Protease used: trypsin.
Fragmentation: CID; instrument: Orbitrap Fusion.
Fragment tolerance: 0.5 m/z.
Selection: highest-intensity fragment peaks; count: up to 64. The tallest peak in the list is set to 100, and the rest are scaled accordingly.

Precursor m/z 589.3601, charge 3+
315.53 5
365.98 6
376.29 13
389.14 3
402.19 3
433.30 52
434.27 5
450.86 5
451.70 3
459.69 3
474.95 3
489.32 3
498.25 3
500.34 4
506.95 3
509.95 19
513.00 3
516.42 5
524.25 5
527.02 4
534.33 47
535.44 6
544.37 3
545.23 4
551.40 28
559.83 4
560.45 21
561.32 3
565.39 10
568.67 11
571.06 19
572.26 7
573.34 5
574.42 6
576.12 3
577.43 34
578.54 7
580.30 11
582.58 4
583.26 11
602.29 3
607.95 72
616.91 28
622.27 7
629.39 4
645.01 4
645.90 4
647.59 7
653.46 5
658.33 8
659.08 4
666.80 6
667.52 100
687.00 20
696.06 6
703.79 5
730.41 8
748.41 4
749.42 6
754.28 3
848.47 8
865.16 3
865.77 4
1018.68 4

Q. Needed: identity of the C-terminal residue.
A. Lysine, K.

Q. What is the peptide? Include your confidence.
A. (tmt)-MQIFVK(ac)TLTGK(tmt) - 99%

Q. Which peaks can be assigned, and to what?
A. b9(2+) 667.52; b8-H2O(2+) 607.95; y2 433.30; y3 534.33; b7-H2O(2+) 551.40; b8(2+) 616.91; b7(2+) 560.45; b10-H2O(2+) 687.00; b6(2+) 509.95; y1 376.29; b5 848.47; b9-H2O(2+) 658.33; y3+i 535.44; b4 749.42; y2+i 434.27; y5 748.41; b6 1018.68; y4-H2O 629.39; b2 489.32; b3 602.29

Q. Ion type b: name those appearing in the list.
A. b2, b3, b4, b5, b6, b7, b8 and b9.